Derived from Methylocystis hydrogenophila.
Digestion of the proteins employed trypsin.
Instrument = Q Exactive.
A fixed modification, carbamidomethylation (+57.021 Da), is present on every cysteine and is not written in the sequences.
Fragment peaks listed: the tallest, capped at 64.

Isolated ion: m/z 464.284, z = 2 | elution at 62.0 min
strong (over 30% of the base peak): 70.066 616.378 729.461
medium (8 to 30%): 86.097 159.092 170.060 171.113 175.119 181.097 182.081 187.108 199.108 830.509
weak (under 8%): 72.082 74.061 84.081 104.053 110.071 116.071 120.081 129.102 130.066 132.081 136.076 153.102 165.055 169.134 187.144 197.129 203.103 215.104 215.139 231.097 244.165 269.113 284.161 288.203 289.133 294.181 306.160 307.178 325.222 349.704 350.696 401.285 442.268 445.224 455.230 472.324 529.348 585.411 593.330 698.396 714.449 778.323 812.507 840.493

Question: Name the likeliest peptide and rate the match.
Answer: PTISQLIR
Estimated confidence: very high

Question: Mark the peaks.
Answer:
ion	m/z
immonium P	70.066
immonium T	74.061
immonium L/I	86.097
a2	171.113
y1	175.119
b2-H2O	181.097
internal TI-CO	187.144
internal TI-H2O	197.129
b2	199.108
internal TI	215.139
y2	288.203
b3-H2O	294.181
y3	401.285
internal ISQL	442.268
y4	529.348
y5	616.378
y6	729.461
y7-H2O	812.507
y7	830.509

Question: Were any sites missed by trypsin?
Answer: No missed cleavages.

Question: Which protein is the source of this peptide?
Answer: Small ribosomal subunit protein uS12 (rpsL, A0A9W6LTK5, Methylocystis echinoides), residues 2 to 9 (other genes whose proteins hold it: 1).